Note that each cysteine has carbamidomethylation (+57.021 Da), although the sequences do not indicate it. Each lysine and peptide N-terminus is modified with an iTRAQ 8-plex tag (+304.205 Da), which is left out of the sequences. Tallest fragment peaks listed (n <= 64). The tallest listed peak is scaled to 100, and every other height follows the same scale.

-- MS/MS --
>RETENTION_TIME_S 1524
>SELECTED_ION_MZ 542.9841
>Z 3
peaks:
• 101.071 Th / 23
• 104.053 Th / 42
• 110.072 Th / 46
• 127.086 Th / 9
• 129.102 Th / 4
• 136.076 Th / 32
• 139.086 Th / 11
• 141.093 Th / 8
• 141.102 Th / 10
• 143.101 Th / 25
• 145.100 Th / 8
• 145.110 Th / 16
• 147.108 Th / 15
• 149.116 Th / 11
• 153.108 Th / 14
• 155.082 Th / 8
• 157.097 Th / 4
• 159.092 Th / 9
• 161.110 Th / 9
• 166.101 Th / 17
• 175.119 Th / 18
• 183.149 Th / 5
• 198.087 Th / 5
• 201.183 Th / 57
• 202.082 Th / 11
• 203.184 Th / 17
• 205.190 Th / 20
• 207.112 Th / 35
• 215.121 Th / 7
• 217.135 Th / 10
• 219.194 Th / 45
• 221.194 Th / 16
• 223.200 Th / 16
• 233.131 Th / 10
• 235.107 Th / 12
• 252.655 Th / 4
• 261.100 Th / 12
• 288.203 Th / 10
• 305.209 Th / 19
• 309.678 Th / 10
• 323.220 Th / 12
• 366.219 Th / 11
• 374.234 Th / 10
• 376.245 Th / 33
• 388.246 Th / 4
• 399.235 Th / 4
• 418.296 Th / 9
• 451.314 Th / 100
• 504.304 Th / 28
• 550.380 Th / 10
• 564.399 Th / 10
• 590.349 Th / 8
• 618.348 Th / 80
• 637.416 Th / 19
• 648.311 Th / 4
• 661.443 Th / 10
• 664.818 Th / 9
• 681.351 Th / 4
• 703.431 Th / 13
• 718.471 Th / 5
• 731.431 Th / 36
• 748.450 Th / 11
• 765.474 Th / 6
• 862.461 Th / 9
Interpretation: AQNLMQSVK - very high
Share of listed intensity explained: 40%
Bonds covered: 8 of 8
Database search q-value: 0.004
Neutral mass: 1625.930 Da
Peptide ends: one end was not made by the enzyme
Ion assignments:
y1 451.314
y2 550.380
y3 637.416
y4 765.474
b1 376.245
b2 504.304
b3 618.348
b4 731.431
b5 862.461
y4-NH3 748.450
y4-H2O^2+ 374.234
a3 590.349
a4 703.431
immonium Q 101.071
immonium M 104.053
intact tag 305.209

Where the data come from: The peptides come from proteins digested with trypsin. MS/MS acquired on Q Exactive.